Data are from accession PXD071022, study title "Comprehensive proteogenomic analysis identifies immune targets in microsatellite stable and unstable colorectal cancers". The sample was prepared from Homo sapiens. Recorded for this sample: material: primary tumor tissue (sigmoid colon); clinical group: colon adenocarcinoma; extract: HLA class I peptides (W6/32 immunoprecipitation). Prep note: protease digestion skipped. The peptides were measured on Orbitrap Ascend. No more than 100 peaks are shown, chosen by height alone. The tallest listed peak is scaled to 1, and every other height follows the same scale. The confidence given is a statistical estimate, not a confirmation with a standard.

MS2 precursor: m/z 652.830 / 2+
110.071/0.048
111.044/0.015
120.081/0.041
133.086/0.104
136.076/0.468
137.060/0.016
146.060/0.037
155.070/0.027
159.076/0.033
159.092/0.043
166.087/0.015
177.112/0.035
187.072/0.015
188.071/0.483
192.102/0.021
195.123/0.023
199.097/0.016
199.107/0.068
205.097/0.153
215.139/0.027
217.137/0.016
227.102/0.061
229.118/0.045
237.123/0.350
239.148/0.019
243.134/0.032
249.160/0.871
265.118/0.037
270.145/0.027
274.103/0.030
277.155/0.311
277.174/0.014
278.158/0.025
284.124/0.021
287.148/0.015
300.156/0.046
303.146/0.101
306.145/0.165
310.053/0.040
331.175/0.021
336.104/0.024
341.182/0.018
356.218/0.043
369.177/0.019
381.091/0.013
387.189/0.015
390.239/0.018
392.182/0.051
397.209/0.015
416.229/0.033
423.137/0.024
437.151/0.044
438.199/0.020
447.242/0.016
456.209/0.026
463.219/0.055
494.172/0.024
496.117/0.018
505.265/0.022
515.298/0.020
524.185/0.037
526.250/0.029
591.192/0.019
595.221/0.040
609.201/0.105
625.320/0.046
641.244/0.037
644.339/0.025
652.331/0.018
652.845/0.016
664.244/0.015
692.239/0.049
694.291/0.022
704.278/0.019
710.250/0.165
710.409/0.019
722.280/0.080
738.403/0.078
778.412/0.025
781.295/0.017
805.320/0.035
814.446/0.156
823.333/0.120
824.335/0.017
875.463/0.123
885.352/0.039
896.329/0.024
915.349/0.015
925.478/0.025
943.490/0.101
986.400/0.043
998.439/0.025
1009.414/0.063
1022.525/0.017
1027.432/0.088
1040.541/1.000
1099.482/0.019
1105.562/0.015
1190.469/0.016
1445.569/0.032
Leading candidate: TYPEGLEVLHF (very high)
Elemental formula: C62H89N13O18
Intensity explained: 36%
Protein: Centrosomal P4.1-associated protein (CPAP, Q9HC77)
Location: 1219-1229
Species: Homo sapiens
Explained peaks: y1 166.087, y2 303.146, y3 416.229, y4 515.298, y5 644.339, y7 814.446, y8 943.490, y9 1040.541, b2 265.118, y8-H2O 925.478, y9-H2O 1022.525, a2 237.123, internal PEG 284.124, internal EGL 300.156, internal PEGL 397.209, internal PEGLE 526.250, internal PEGLEV 625.320, immonium H 110.071, immonium F 120.081, immonium Y 136.076